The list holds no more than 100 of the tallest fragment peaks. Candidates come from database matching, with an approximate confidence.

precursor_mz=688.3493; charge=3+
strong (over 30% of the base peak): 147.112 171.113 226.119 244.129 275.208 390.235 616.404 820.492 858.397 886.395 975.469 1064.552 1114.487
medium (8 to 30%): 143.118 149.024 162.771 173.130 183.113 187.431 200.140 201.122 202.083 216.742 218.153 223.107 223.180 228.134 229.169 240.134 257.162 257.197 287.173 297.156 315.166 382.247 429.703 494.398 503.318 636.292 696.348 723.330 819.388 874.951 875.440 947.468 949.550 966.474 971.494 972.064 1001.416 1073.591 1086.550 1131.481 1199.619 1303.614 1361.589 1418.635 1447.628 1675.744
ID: LGGSLADSYLDEGFLLDKK with a sodium ion in place of a proton (+21.982 Da) (unlocalised)
Match probability: 90%
Protein's organism: Mus musculus; Precursor neutral mass: 2062.026 Da
Annotation: y1 at 147.112, y2 at 275.208, y3 at 390.235, y4 at 503.318, y5 at 616.404, y6++ at 382.247, y7 at 820.492, y8 at 949.550, y9 at 1064.552, y15++ at 874.951, y18++ at 975.469, b2 at 171.113, b3 at 228.134, b4 at 315.166, b7 at 636.292, b8 at 723.330, b9 at 886.395, b11 at 1114.487, b14 at 1447.628, y2-H2O at 257.197, y18-H2O++ at 966.474, b4-H2O at 297.156, a2 at 143.118, a3 at 200.140, a4 at 287.173, a9 at 858.397, SL-CO internal at 173.130, SL-H2O internal at 183.113, SL internal at 201.122, GGS internal at 202.083, DK internal at 244.129

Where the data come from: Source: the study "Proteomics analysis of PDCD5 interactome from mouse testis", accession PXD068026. Source organism: Mus musculus. Recorded for this sample: material: testis; genotype: wild type; extract: PDCD5 immunoprecipitate. The protease here was trypsin. Spectra were acquired on Q Exactive Plus. Charge deconvolution was applied to those fragments whose charge was readable.